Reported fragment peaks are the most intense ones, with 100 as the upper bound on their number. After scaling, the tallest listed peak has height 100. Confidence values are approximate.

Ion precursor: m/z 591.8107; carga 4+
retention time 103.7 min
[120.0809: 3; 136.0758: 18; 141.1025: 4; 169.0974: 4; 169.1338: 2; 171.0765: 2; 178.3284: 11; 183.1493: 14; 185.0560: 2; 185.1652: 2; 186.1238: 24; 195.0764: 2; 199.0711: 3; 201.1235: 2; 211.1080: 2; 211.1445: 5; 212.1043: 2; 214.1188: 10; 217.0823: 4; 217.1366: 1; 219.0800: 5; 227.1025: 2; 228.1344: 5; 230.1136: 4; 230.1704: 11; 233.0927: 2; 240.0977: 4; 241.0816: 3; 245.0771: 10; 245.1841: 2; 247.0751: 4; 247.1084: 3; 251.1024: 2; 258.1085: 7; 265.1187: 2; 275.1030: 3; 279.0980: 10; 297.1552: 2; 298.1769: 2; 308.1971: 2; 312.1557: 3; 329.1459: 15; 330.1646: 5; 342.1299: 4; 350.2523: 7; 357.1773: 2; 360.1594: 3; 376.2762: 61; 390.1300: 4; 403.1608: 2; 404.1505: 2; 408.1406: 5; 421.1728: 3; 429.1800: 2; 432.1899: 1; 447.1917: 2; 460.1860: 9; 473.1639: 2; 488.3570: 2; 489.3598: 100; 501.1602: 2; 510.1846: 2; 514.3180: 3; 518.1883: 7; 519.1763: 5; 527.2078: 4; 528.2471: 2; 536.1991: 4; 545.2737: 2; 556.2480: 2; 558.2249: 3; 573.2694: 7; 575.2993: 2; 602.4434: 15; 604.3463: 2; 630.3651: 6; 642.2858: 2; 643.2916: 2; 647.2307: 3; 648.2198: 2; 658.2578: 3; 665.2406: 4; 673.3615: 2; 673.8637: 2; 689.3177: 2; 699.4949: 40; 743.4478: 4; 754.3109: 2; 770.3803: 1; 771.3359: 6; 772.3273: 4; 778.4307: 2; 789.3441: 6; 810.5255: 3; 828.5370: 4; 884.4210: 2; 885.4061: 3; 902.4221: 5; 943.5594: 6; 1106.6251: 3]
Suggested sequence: NVDMLSELVQEYDEPILK(+229.16) [99%]
Matched intensity: 79%; Bonds covered: 13 of 17; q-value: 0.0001; Taxon: Homo sapiens; Measured neutral mass: 2363.214 Da; Order not shown by the fragments: N1-V2, S6-E7, V9-E11
Peak annotations:
136.0758,imm(Y)
183.1493,int(PI-28)
186.1238,a2
199.0711,int(SE-18)
201.1235,int(LS)
211.1445,int(PI)
214.1188,b2
217.0823,int(SE)
219.0800,int(DM-28)
227.1025,int(EP)
228.1344,int(VQ)
230.1136,int(QE-28)
230.1704,cleaved tag
240.0977,int(QE-18)
245.0771,int(DE)
245.1841,y2(2+)
247.0751,int(DM)
251.1024,int(YD-28)
258.1085,int(QE)
279.0980,int(YD)
312.1557,int(LSE-18)
329.1459,b3
330.1646,int(LSE)
342.1299,int(DEP)
350.2523,y4(2+)
357.1773,int(VQE)
360.1594,int(DML)
376.2762,y1
390.1300,int(EYD-18)
403.1608,int(QEY-18)
408.1406,int(EYD)
421.1728,int(QEY)
432.1899,a4
447.1917,int(DMLS)
460.1860,b4
489.3598,y2
536.1991,int(QEYD)
545.2737,a5
556.2480,b5-17
573.2694,b5
602.4434,y3
642.2858,b6-18
673.3615,y9-18(2+)
673.8637,y9-18(2+) M+1
699.4949,y4
771.3359,b7-18
789.3441,b7
810.5255,y5-18
828.5370,y5
884.4210,b8-18
885.4061,b8-17
902.4221,b8
943.5594,y6
1106.6251,y7

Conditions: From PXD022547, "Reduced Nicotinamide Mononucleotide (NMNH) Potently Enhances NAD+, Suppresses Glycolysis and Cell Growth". Sample species: Homo sapiens. Sample details: material: cultured cells. The digest was prepared with trypsin. Note that the data were acquired on Orbitrap Fusion Lumos with HCD fragmentation.